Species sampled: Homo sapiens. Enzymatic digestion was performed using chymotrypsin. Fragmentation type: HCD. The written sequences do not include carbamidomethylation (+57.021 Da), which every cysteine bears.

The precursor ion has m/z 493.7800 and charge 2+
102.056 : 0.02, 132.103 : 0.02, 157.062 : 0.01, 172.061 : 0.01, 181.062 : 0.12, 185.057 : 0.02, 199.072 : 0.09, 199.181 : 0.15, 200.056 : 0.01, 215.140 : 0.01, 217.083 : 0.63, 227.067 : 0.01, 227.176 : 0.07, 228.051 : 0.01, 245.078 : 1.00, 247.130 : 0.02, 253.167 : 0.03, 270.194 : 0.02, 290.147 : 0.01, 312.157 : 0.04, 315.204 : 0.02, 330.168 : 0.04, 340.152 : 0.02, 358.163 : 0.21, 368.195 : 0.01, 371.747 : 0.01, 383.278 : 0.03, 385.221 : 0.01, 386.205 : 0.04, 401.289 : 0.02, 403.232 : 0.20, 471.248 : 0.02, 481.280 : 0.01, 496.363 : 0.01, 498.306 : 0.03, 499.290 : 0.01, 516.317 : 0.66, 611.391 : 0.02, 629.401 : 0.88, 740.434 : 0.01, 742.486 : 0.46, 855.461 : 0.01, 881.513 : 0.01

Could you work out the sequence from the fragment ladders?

Converting the precursor at m/z 493.7800 (2+) to neutral mass gives 985.545 Da.

Reading the y ions from the C-terminus, with water plus a proton (19.018) as the start:
y1 132.103: +113.085 = L/I
y2 247.130: +115.027 = D
y3 403.232: +156.102 = R
y4 516.317: +113.085 = L/I
y5 629.401: +113.084 = L/I
y6 742.486: +113.085 = L/I
End of the y ladder to MH+: 244.07 = a gap, perhaps D + E

b ions read from the N-terminal end; the starting point is a proton (1.007):
b2 245.078: +244.071 = a gap, perhaps D + E, or M(+15.99) + P
b3 358.163: +113.085 = L/I
b4 471.248: +113.085 = L/I
b6 740.434: +269.186 = a gap, perhaps L/I + R
b7 855.461: +115.027 = D
From the last b ion to the whole peptide (MH+, less water): 113.08 = L/I

Result: [244.071 Da]LLLRDL, incomplete where a mass is shown. L = Leu or Ile.

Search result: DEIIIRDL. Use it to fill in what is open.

DE weighs 244.070, for the gap of 244.071.
Whole peptide: calculated 985.544 Da, measured 985.545.

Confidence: near certain
Labelled peaks:
m/z 132.103: y1
m/z 247.130: y2
m/z 403.232: y3
m/z 516.317: y4
m/z 629.401: y5
m/z 315.204: y5++
m/z 742.486: y6
m/z 371.747: y6++
m/z 245.078: b2
m/z 358.163: b3
m/z 471.248: b4
m/z 740.434: b6
m/z 855.461: b7
m/z 385.221: y3-H2O
m/z 386.205: y3-NH3
m/z 498.306: y4-H2O
m/z 499.290: y4-NH3
m/z 611.391: y5-H2O
m/z 227.067: b2-H2O
m/z 340.152: b3-H2O
m/z 217.083: a2
m/z 330.168: a3
m/z 199.181: internal II-CO
m/z 227.176: internal II
m/z 270.194: internal IR
m/z 383.278: internal IIR
m/z 496.363: internal IIIR
m/z 102.056: Imm-E